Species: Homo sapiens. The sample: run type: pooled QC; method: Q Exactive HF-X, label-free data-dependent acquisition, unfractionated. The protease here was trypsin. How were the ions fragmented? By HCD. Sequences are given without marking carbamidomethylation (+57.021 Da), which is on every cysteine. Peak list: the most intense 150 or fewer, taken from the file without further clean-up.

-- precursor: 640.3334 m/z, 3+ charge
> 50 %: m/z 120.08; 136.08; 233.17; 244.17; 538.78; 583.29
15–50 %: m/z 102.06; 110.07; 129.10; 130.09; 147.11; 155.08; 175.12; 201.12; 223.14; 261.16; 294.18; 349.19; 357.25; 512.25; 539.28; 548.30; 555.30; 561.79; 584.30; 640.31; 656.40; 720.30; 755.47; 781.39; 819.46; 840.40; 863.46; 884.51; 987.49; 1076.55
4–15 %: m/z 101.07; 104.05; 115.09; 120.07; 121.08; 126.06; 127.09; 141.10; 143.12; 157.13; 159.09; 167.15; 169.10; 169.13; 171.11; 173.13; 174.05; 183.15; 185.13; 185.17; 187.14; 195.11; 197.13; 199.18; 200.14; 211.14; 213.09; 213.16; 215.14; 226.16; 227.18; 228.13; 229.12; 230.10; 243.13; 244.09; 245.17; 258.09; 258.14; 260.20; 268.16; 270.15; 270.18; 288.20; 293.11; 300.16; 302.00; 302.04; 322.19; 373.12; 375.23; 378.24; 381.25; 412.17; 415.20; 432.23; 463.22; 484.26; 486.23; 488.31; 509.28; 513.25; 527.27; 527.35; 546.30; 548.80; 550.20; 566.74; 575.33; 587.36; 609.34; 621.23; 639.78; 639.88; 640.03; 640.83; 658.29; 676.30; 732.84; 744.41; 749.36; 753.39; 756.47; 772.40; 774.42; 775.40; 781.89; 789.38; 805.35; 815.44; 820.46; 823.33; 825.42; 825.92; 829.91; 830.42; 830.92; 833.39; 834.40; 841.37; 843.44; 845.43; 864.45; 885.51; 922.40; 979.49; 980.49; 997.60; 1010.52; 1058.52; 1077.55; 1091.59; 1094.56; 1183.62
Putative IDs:
- FLPPPGYAPCYEAVLPK	99%
Elemental formula: C93H135N19O23S; Monoisotopic mass: 1917.9699 Da; Precursor error: +4.4 ppm; Bond coverage: 12 of 16; Protein's organism: Homo sapiens; Precursor neutral mass: 1917.978 Da
Annotation: {"147.11": "y1 +K", "244.17": "y2 +P", "357.25": "y3 +L", "527.35": "y5 +AV", "656.40": "y6 +E", "819.46": "y7 +Y", "979.49": "y8 +C", "1076.55": "y9 +P", "538.78": "y9 2+", "781.39": "y14 2+", "829.91": "y15 2+ +P", "261.16": "b2 +FL", "609.34": "b6", "772.40": "b7 +Y", "843.44": "b8 +A", "129.10": "y1-H2O", "130.09": "y1-NH3", "226.16": "y2-H2O", "825.42": "b8-H2O", "233.17": "a2", "744.41": "a7", "815.44": "a8", "300.16": "EAV internal", "349.19": "PPPG internal", "381.25": "AVLP internal", "415.20": "PPGY internal", "463.22": "YEAV internal", "486.23": "PPGYA internal", "512.25": "PPPGY internal", "550.20": "PCYE internal", "583.29": "PPPGYA internal", "621.23": "PCYEA internal", "102.06": "imm. E", "120.08": "imm. F", "136.08": "imm. Y", "121.08": "imm. F iso1", "245.17": "y2 iso1", "513.25": "PPPGY internal iso1", "539.28": "y9 2+ iso1", "584.30": "PPPGYA internal iso1", "781.89": "y14 2+ iso1", "820.46": "y7 iso1", "830.42": "y15 2+ iso1", "830.92": "y15 2+ iso2", "980.49": "y8 iso1", "1077.55": "y9 iso1"}